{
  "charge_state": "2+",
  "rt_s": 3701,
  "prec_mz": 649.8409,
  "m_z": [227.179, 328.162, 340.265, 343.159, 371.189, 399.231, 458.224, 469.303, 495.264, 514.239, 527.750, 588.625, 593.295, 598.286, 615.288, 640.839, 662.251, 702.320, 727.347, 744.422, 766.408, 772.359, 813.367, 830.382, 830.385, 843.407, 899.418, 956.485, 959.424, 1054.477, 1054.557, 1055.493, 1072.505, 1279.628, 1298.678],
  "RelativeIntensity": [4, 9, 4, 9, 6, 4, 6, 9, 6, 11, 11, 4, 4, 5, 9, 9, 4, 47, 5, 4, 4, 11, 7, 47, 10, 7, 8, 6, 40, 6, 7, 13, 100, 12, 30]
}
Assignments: {"y3": 328.16, "y4": 514.24, "y5": 615.29, "y6": 702.32, "y7": 830.38, "y8": 959.42, "y9": 1072.51, "y10 2+": 593.30, "b2": 227.18, "b3": 340.27, "b4": 469.30, "y9-NH3": 1055.49, "y9-H2O 2+": 527.75, "b9-H2O": 1054.56, "precursor-H2O 2+": 640.84, "precursor": 1298.68, "int. LEQS": 458.22}
Call: LILEQSTWTAH (very high, 99%)
Mods: none; Molecular formula: C59H91N15O18; Precursor mass error: +0.5 ppm; Explained intensity: 76%; Backbone bonds with an ion: 8 of 10; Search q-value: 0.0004; Precursor neutral mass: 1297.667 Da; Cleavage: one end was not made by the enzyme; Residues whose order the peaks leave open: T9-H11

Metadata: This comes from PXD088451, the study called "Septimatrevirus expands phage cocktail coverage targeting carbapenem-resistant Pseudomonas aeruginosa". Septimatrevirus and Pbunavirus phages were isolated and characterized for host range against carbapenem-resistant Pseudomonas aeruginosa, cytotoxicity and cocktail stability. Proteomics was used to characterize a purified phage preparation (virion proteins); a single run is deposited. Proteins were cut into peptides with trypsin. Measurements were performed with timsTOF HT as the instrument.